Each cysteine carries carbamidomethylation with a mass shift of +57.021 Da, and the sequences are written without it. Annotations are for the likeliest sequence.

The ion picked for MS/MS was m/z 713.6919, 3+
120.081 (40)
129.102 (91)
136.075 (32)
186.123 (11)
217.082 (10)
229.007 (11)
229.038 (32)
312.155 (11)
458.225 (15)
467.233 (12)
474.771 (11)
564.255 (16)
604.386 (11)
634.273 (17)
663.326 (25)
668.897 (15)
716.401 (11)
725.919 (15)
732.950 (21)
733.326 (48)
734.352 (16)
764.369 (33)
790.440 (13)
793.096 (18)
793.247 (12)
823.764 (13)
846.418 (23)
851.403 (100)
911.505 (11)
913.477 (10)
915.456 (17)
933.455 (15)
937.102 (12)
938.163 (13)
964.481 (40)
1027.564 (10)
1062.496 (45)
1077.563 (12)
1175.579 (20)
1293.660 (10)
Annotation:
- y4, 564.255
- y5, 663.326
- y6, 764.369
- y7, 851.403
- y8, 964.481
- y9, 1077.563
- y11, 1293.660
- b5, 634.273
- b6, 733.326
- b7, 846.418
- b8, 933.455
- b8++, 467.233
- b9, 1062.496
- b10, 1175.579
- b8-H2O, 915.456
- b8-H2O++, 458.225
- int. SE, 217.082
ID: KCVDMVISELISTVRQCT
How sure: 99%
Runners-up: nothing close
Modified residues: only the fixed ones | Chemical formula: C88H155N25O30S3 | Calculated mass: 2138.0534 Da | Mass error: +0.2 ppm | Share of listed intensity explained: 51% | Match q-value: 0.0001 | Protein match: Dynamin-1 (DNM1, Q05193) | Location: 426-443 | Organism: Homo sapiens | Neutral mass: 2138.054 Da | Order not fixed by the main ion series: K1-M5, R15-T18

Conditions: Sample: Homo sapiens. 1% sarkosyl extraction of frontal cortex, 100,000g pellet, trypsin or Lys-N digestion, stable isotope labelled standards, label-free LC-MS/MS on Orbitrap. The digesting enzyme was Lys-N. Precursors were fragmented using HCD; instrument: Orbitrap Eclipse.